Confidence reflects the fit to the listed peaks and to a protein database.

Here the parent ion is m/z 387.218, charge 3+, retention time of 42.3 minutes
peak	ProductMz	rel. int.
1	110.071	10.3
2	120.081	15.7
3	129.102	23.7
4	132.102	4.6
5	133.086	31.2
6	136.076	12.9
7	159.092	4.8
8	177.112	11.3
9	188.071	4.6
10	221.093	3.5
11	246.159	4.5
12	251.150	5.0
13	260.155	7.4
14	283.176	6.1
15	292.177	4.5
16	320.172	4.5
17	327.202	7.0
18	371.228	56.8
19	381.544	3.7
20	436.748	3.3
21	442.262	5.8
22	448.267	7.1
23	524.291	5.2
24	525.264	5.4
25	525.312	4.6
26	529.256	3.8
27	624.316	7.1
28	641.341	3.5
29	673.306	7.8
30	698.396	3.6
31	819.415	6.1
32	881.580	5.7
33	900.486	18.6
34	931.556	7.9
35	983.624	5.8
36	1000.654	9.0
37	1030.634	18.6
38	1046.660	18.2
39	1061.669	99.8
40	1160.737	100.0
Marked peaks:
132.102 y1 +L
641.341 y5
320.172 b2 +RY
448.267 b3 +K
260.155 b4(2+) +A
900.486 b7 +PFH
624.316 y5-NH3
251.150 b4-H2O(2+)
292.177 a2
381.544 parent-NH3(3+)
110.071 immonium H
120.081 immonium F
136.076 immonium Y
Possible identities:
* RYKAPFHQL 0.99
Calculated monoisotopic mass: 1158.6298 Da; Intensity explained: 18%; Cleavages seen: 5 of 8; Neutral mass: 1158.632 Da

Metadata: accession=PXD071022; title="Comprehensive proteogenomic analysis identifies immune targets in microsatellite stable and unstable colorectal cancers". In terms of species, the sample is from Homo sapiens. Sample details: material: primary tumor tissue (colon); clinical group: colorectal adenocarcinoma; extract: HLA class I peptides (W6/32 immunoprecipitation). No protease was added before measurement. Measured on Orbitrap Ascend.